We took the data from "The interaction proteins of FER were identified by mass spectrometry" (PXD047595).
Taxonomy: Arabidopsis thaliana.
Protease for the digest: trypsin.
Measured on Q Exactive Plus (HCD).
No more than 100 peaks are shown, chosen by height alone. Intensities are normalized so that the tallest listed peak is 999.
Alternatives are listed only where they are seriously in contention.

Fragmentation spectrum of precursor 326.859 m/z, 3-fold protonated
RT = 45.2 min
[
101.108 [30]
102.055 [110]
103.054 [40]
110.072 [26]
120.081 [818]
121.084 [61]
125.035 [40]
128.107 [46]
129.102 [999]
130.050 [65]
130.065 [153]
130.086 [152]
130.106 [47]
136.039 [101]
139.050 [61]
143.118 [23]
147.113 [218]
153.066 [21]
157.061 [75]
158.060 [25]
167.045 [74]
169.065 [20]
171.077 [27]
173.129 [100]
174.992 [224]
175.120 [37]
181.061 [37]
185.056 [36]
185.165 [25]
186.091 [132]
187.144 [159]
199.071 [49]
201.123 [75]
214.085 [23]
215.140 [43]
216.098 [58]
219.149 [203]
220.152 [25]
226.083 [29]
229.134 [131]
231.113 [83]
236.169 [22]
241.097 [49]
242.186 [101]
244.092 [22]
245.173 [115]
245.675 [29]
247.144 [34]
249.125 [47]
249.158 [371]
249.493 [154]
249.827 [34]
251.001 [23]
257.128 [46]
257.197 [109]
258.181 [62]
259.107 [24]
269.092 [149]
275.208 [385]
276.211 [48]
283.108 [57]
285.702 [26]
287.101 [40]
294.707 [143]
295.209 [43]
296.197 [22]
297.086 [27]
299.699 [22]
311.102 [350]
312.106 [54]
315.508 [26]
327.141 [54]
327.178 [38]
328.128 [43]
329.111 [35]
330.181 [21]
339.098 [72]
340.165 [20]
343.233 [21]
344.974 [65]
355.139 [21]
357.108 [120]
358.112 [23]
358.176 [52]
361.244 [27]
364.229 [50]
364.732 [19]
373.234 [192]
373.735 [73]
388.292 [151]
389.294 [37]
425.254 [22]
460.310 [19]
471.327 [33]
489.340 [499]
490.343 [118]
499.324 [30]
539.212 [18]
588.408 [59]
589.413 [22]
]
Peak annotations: y1 +K 147.11, y2 +K 275.21, y3 +L 388.29, y4 +T 489.34, y4²⁺ 245.17, y5 +V 588.41, y5²⁺ 294.71, b2 +NE 244.09, y1-H2O 129.10, y1-NH3 130.09, y2-H2O 257.20, y2-NH3 258.18, y4-H2O 471.33, y4-H2O²⁺ 236.17, y5-H2O²⁺ 285.70, b2-H2O 226.08, a2 216.10, internal TLK 343.23, K immonium 101.11, E immonium 102.06, F immonium 120.08, F immonium isotope 121.08, y4²⁺ isotope 245.68, y2 isotope 276.21, y5²⁺ isotope 295.21, y3 isotope 389.29, y4 isotope 490.34, y5 isotope 589.41
Leading candidate: NEFVTLKK - low, 50%; else NEFVTIKK - low, 50%
These differ only by I and L, which have the same mass.
Measured neutral mass: 977.555 Da